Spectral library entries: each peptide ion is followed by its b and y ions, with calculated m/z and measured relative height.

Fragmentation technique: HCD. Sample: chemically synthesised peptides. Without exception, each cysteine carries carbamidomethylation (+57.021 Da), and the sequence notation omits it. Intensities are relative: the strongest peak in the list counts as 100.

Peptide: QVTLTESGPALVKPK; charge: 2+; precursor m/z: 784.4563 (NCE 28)
[1340.778,81] "y13"
[1239.731,33] "y12"
[1196.652,10] "b12"
[1126.647,100] "y11"
[1025.599,62] "y10"
[896.556,76] "y9"
[809.524,43] "y8"
[759.388,10] "b7"
[752.503,19] "y7"
[670.893,43] "y13(2+)"
[620.369,10] "y12(2+)"
[563.827,19] "y11(2+)"
[543.314,10] "b5"
[471.329,19] "y4"
[442.266,10] "b4"
[372.261,57] "y3"
[329.182,33] "b3"
[244.166,81] "y2"
[228.134,62] "b2"
[147.113,10] "y1"

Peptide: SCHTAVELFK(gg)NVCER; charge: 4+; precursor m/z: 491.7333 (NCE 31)
[1066.510,11] "y7"
[1045.477,3] "b9"
[919.441,24] "y6"
[898.409,9] "b8"
[785.325,30] "b7"
[677.304,79] "y5"
[656.282,31] "b6"
[654.822,6] "y9(2+)"
[644.311,5] "b10(2+)"
[590.301,25] "y8(2+)"
[563.261,34] "y4"
[557.214,57] "b5"
[533.759,67] "y7(2+)"
[486.177,16] "b4"
[464.192,100] "y3"
[460.224,29] "y6(2+)"
[393.166,7] "b7(2+)"
[385.129,10] "b3"
[328.645,4] "b6(2+)"
[304.162,19] "y2"
[282.134,3] "y4(2+)"
[279.110,9] "b5(2+)"
[243.592,3] "b4(2+)"
[232.600,2] "y3(2+)"
[175.119,17] "y1"

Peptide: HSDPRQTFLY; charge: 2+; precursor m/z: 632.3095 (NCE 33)
[1126.553,8] "y9"
[1082.538,3] "b9"
[1039.521,3] "y8"
[969.454,8] "b8"
[924.494,100] "y7"
[822.385,3] "b7"
[541.773,17] "b9(2+)"
[485.230,22] "b8(2+)"
[411.696,5] "b7(2+)"
[340.125,34] "b3"
[295.165,5] "y2"
[225.098,19] "b2"
[182.081,11] "y1"

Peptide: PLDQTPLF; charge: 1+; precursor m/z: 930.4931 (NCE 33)
[765.414,8] "b7"
[652.330,12] "b6"
[555.277,99] "b5"
[454.230,92] "b4"
[376.223,73] "y3"
[326.171,100] "b3"
[279.170,13] "y2"
[211.144,80] "b2"

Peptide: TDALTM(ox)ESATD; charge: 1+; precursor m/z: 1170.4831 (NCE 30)
[936.398,12] "b9"
[865.361,19] "b8"
[778.329,29] "b7"
[770.287,16] "y7"
[669.240,20] "y6"
[649.286,39] "b6"
[502.251,35] "b5"
[401.203,28] "b4"
[288.119,100] "b3"
[235.092,11] "y2"
[217.082,33] "b2"

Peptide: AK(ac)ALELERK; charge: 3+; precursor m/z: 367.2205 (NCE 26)
[858.504,11] "y7"
[787.467,30] "y6"
[674.383,88] "y5"
[555.314,7] "b5"
[545.341,63] "y4"
[514.809,59] "y8(2+)"
[432.257,41] "y3"
[429.756,100] "y7(2+)"
[426.271,11] "b4"
[394.237,33] "y6(2+)"
[337.695,12] "y5(2+)"
[313.187,37] "b3"
[303.214,17] "y2"
[273.174,21] "y4(2+)"
[242.150,47] "b2"
[152.111,9] "y2(2+)"
[147.113,3] "y1"

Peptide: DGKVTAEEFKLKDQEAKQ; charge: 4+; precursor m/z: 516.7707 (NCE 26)
[830.389,11] "b8"
[782.404,11] "y13(2+)"
[701.346,11] "b7"
[682.364,22] "y11(2+)"
[640.002,44] "b17(3+)"
[631.342,11] "y16(3+)"
[617.843,33] "y10(2+)"
[588.644,100] "y15(3+)"
[572.304,22] "b6"
[555.621,67] "y14(3+)"
[544.309,33] "y9(2+)"
[521.939,11] "y13(3+)"
[501.267,22] "b5"
[498.260,11] "y12(3+)"
[480.261,33] "y8(2+)"
[455.245,22] "y11(3+)"
[449.582,11] "b12(3+)"
[412.231,67] "y10(3+)"
[400.219,22] "b4"
[301.151,11] "b3"
[147.076,44] "y1"

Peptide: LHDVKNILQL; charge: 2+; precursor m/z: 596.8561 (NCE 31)
[942.562,33] "y8"
[933.552,48] "b8"
[827.535,6] "y7"
[820.468,52] "b7"
[728.466,7] "y6"
[707.383,21] "b6"
[593.341,8] "b5"
[540.314,37] "y9(2+)"
[531.309,15] "b9(2+)"
[467.279,17] "b8(2+)"
[465.246,18] "b4"
[410.737,20] "b7(2+)"
[373.245,8] "y3"
[366.177,30] "b3"
[354.195,8] "b6(2+)"
[260.160,30] "y2"
[251.150,100] "b2"
[132.102,9] "y1"

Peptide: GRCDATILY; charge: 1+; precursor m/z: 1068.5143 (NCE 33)
[887.440,38] "b8"
[774.356,23] "b7"
[661.272,13] "b6"
[560.225,13] "b5"
[489.187,100] "b4"
[374.160,5] "b3"
[295.165,6] "y2"
[214.130,13] "b2"

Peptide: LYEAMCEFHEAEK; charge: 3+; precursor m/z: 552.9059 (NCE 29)
[1251.513,22] "y10"
[1181.475,6] "b9"
[1180.476,27] "y9"
[1049.436,73] "y8"
[889.405,41] "y7"
[772.313,67] "y12(2+)"
[760.362,41] "y6"
[691.281,30] "b11(2+)"
[690.782,100] "y11(2+)"
[626.260,84] "y10(2+)"
[613.294,44] "y5"
[591.241,17] "b9(2+)"
[590.742,63] "y9(2+)"
[525.221,57] "y8(2+)"
[476.235,30] "y4"
[406.197,11] "b3"
[380.685,4] "y6(2+)"
[347.193,16] "y3"
[277.155,36] "b2"
[276.155,11] "y2"
[147.113,50] "y1"

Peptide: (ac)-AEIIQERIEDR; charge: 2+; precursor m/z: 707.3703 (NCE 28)
[1239.622,72] "b10"
[1124.595,55] "b9"
[995.552,4] "b8"
[882.468,5] "b7"
[726.367,3] "b6"
[688.374,10] "y5"
[586.325,61] "y9(2+)"
[532.273,8] "y4"
[529.783,6] "y8(2+)"
[473.241,5] "y7(2+)"
[469.266,15] "b4"
[419.188,5] "y3"
[356.182,44] "b3"
[344.690,18] "y5(2+)"
[290.146,93] "y2"
[243.098,27] "b2"
[175.119,100] "y1"